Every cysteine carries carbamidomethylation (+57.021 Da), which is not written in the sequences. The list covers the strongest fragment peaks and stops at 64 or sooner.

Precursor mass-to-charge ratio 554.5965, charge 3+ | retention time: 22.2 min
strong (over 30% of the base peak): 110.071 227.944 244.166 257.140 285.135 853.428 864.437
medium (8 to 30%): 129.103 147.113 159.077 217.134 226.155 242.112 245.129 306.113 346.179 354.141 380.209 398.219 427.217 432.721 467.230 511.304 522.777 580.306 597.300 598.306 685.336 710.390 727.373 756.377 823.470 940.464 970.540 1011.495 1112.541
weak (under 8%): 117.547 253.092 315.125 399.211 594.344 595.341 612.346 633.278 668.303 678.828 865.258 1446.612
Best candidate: SAM[Oxidation]PFTASPASNTAHR, almost certain
Modified residues: oxidation on M3 | Calculated monoisotopic mass: 1660.7628 Da | Residues the ladder does not order: S1-A2, P4-F5, N12-R16
Identified fragments: {"853.428": "y8", "110.071": "immonium H", "940.464": "y9", "1011.495": "y10", "427.217": "y8^2", "685.336": "y6", "306.113": "b3", "1112.541": "y11", "346.179": "internal-PFT", "598.306": "y5", "756.377": "y7", "467.230": "y4-NH3", "242.112": "b3-CH4SO", "159.077": "b2", "678.828": "y13^2", "668.303": "y6-NH3", "633.278": "b6-H2O"}
Another precursor seems to contribute: HFILTHDPK, 2+, precursor 554.30. Ions: y1 147.113, y2 244.166, b2 285.135, b3 398.219, b4 511.304, y5 597.300, b5 612.346, y7 823.470, b7 864.437, y8 970.540

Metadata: The study's record names Mus musculus and Heterocephalus glaber. Sample conditions: extract: in-gel tryptic digest. Protease used: trypsin. Precursors were fragmented using HCD; instrument: Orbitrap Exploris 480.